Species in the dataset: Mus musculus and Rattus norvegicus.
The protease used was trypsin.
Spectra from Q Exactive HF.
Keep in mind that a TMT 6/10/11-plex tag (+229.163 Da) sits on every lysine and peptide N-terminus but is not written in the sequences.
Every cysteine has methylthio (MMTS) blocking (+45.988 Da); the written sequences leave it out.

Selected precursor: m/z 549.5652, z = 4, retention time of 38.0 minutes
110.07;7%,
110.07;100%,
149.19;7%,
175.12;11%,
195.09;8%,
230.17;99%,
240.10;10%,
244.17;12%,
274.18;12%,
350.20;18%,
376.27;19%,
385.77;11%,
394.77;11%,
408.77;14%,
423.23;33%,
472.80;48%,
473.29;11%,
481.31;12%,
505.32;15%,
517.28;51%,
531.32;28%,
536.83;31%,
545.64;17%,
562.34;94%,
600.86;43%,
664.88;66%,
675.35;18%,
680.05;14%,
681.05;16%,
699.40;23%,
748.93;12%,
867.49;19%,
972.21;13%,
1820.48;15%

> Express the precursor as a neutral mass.
Mass (neutral) 2194.232 Da, computed as (m/z − 1.00728) × 4.

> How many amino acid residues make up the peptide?
13 residues long.

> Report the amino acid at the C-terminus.
It is lysine (K).

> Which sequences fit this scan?
1. QKTQQQQPAHGEK | almost certain, 99%

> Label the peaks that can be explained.
376.27 [y1], 505.32 [y2], 562.34 [y3], 350.20 [y4^2], 867.49 [y6], 408.77 [b3^2], 472.80 [b4^2], 536.83 [b5^2], 600.86 [b6^2], 664.88 [b7^2], 748.93 [b9^2], 195.09 [internal HG], 110.07 [Imm-H], 230.17 [intact tag]

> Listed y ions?
y1, y2, y3, y4 and y6.

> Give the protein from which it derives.
Valine--tRNA ligase (Vars1, Q04462, Rattus norvegicus), residues 251 to 263; number of other genes with the same peptide: 1.